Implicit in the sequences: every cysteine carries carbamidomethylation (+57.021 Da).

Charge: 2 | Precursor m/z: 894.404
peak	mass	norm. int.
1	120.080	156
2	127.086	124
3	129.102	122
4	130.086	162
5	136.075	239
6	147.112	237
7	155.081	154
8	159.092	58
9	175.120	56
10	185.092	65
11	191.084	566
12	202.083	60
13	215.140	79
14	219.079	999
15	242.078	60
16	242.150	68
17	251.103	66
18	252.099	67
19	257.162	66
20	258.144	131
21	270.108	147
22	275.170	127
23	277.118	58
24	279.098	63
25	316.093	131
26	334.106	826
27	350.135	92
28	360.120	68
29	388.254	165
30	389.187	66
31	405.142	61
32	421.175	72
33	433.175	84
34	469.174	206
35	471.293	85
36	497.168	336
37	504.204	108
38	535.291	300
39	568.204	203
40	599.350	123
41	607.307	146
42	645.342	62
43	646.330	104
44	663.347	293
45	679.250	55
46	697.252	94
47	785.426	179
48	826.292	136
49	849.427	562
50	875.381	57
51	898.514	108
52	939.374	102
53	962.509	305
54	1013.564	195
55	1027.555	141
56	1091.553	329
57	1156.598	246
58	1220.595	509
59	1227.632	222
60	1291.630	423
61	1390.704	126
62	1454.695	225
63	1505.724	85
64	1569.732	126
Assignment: M(ox)ADYAEELWQM(ox)LQK
Estimated probability: 0.99
Mods: oxidation on M1 and oxidation on M11
Formula: C78H118N18O26S2
Theoretical neutral mass: 1786.7906 Da
Intensity explained: 87%
Cleavages seen: 12 of 13
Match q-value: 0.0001
Protein: Ferredoxin--NADP reductase, chloroplastic (AXG93_3612s1120, A0A176WBD1)
Residues: 310-323
Order not fixed by the main ion series: M1-A2
Interpreted peaks:
y1 +K: 147.112
y2 +Q: 275.170
y3 +L: 388.254
y4 +M(ox): 535.291
y5 +Q: 663.347
y6 +W: 849.427
y7 +L: 962.509
y8 +E: 1091.553
y9 +E: 1220.595
y10 +A: 1291.630
y11 +Y: 1454.695
y12 +D: 1569.732
b2 +M(ox)A: 219.079
b3 +D: 334.106
b4 +Y: 497.168
b5 +A: 568.204
b6 +E: 697.252
b7 +E: 826.292
b8 +L: 939.374
y1-18: 129.102
y1-17: 130.086
y2-18: 257.162
y2-17: 258.144
y4-64: 471.293
y5-64: 599.350
y6-64: 785.426
y7-64: 898.514
y8-64: 1027.555
y9-64: 1156.598
y10-64: 1227.632
y11-64: 1390.704
y12-64: 1505.724
b2-64: 155.081
b3-64: 270.108
b3-18: 316.093
b5-64: 504.204
b8-64: 875.381
a2: 191.084
a4: 469.174
int. LQ: 242.150
int. DY-28: 251.103
int. DY: 279.098
int. ADY: 350.135
int. QM(ox)L: 389.187
imm Y: 136.075
imm W: 159.092

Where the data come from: This one is from Marchantia polymorpha. Sample conditions: run type: fraction series; material: thallus with rhizoids; pooled conditions: Tak-1, Tak-2, Mpfer-1, Mpmri-1; extract: strong cation exchange fractionation; fraction: SCX fraction 6. Proteolytic enzyme: trypsin. Mass spectrometer Q Exactive Plus, fragmentation HCD.